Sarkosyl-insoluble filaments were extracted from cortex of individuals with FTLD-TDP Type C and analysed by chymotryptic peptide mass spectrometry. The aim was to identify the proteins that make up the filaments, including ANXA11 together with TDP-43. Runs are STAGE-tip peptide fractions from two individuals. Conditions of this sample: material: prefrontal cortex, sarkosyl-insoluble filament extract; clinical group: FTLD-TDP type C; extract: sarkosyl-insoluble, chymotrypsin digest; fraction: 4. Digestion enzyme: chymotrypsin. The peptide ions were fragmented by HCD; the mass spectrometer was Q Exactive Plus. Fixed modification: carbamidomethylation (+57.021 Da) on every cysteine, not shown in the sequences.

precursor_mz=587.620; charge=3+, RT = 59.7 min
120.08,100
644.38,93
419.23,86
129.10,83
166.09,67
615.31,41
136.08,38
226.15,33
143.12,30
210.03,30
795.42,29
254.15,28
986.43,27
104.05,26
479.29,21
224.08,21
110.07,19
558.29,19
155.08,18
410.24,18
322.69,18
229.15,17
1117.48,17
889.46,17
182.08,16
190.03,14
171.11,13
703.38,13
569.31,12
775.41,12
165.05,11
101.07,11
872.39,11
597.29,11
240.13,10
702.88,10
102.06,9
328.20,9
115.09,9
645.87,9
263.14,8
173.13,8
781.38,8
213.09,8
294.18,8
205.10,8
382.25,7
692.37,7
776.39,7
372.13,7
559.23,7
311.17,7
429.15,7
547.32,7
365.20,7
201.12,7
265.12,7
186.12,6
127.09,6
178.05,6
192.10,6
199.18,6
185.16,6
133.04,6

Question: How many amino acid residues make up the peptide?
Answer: The peptide has 16 residues.

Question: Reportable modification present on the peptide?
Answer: Modifications to report: none.

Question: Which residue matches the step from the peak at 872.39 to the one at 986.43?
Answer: Observed 114.04, residue mass 114.04, matched to asparagine (N).

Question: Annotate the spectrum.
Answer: imm Q (101.07), imm E (102.06), imm M (104.05), b2-H2O²⁺ (120.08), internal GP-CO (127.09), imm C(cam) (133.04), internal GP (155.08), y1 (166.09), internal PK (226.15), b2-NH3 (240.13), internal PGV (254.15), b3-NH3 (311.17), y6²⁺ (322.69), b3 (328.20), internal PCN (372.13), internal KPGV (382.25), y4 (419.23), internal GPCN (429.15), internal PKPGV (479.29), y5 (547.32), b5 (558.29), b6-H2O (597.29), b6 (615.31), y6 (644.38), y7 (775.41), b8 (872.39), y8 (889.46), b9 (986.43), b10 (1117.48)

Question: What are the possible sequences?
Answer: KQATEGPCNMPKPGVF, secure, 99%

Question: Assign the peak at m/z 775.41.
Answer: Identity of m/z 775.41: y7 - the last 7 residues (MPKPGVF), charge 1+.

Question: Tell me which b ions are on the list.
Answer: b3, b5, b6, b8, b9 and b10.

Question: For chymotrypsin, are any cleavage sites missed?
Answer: Zero.